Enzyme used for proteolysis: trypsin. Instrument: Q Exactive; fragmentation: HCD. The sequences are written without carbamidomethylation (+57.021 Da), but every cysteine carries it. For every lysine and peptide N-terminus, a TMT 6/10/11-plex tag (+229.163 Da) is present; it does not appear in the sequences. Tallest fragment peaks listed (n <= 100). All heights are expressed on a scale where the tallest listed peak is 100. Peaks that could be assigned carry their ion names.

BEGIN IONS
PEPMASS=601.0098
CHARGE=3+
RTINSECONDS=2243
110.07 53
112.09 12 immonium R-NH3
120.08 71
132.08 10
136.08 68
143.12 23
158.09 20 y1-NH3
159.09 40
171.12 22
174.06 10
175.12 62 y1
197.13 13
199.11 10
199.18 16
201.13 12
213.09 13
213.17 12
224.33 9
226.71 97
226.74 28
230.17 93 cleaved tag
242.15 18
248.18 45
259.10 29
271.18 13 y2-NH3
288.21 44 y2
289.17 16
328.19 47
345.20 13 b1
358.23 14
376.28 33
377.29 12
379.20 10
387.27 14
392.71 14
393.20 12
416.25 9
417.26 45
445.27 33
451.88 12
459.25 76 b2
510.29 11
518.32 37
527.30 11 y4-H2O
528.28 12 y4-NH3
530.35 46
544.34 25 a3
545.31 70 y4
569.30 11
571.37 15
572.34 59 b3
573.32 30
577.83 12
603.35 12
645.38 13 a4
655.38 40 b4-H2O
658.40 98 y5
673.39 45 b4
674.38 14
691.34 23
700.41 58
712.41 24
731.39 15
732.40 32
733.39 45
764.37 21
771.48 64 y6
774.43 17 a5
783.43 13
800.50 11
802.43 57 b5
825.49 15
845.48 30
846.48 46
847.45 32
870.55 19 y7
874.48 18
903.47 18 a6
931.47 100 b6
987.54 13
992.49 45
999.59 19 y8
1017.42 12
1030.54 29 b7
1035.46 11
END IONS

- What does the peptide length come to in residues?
  The peptide is 13 residues long.

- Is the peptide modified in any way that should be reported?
  No modification to report.

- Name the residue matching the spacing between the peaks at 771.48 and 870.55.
  The match is valine (V): gap 99.07, residue mass 99.07.

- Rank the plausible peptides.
  DNITEEVLLQEIR - 99%

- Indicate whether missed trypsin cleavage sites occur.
  Zero missed sites.

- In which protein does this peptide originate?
  mRNA guanylyltransferase (At3g09100, F4IYM6), residues 638 to 650; the same sequence is also encoded elsewhere (other genes: 4).

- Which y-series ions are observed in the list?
  y1, y2, y4, y5, y6, y7 and y8.

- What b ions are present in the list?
  b1, b2, b3, b4, b5, b6 and b7.